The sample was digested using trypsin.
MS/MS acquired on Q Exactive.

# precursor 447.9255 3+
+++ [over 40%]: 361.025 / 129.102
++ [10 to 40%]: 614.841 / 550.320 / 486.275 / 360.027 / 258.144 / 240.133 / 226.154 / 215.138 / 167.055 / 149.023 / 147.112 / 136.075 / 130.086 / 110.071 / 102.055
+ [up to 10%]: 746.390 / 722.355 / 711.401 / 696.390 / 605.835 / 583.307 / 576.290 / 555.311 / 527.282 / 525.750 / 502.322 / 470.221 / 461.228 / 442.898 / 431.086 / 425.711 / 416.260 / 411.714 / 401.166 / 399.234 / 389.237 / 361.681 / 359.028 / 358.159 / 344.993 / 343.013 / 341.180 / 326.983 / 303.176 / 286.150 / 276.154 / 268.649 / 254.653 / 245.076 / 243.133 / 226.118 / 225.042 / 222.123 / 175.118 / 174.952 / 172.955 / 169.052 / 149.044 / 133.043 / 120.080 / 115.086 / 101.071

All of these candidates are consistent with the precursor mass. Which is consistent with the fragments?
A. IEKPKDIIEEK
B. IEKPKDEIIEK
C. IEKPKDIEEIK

Result: B, IEKPKDEIIEK. b and y ions with a match: 8 for A, 10 for B and 8 for C.

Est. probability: 99%
Fragment ions: 102.055: immonium E, 129.102: y1-18, 130.086: y1-17, 147.112: y1, 215.138: a2, 243.133: b2, 258.144: y2-18, 276.154: y2, 341.180: int(PKD), 358.159: int(DEI), 389.237: y3, 470.221: int(PKDE), 486.275: y8(2+), 502.322: y4, 550.320: y9(2+), 583.307: int(PKDEI), 605.835: y10-18(2+), 614.841: y10(2+), 696.390: int(PKDEII), 711.401: b6, 746.390: y6